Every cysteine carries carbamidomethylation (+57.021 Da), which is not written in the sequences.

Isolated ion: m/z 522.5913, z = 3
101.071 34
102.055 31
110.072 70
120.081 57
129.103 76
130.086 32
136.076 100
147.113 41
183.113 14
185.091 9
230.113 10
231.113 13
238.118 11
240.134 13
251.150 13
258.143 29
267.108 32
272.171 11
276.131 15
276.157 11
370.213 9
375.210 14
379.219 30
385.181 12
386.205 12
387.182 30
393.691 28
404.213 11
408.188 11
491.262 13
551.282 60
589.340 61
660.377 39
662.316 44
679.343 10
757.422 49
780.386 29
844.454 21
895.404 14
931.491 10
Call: KLHEYN(deam)TQFQEK
Reliability: very high
Modifications: deamidation on N6
Chemical formula: C70H104N18O23
Calculated monoisotopic mass: 1564.7522 Da
Error: -0.1 ppm
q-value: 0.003
From protein: Phosphatidylinositol 3-kinase regulatory subunit alpha (PIK3R1, P27986)
Location: 448-459
Measured neutral mass: 1564.752 Da
Order not shown by the fragments: K1-N6
Fragment ions: y1+ +K = 147.11, y2+ +E = 276.16, y3+ +Q = 404.21, y4+ +F = 551.28, y5+ +Q = 679.34, y6+ +T = 780.39, b6++ = 393.69, y1-H2O+ = 129.10, y1-NH3+ = 130.09, y2-H2O+ = 258.14, y3-H2O+ = 386.21, y3-NH3+ = 387.18, y5-NH3+ = 662.32, b4-NH3+ = 491.26, b6-NH3++ = 385.18, internal TQ = 230.11, internal LH = 251.15, internal HE = 267.11, Q immonium = 101.07, E immonium = 102.06, H immonium = 110.07, F immonium = 120.08, Y immonium = 136.08

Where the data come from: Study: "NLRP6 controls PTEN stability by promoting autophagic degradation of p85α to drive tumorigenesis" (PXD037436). Sample species: Homo sapiens. Conditions of this sample: treatment: Flag-p85α plasmid transfection; extract: anti-Flag immunoprecipitation, SDS-PAGE in-gel digest. Protein digestion was performed with trypsin. Precursors were fragmented using HCD; instrument: Q Exactive.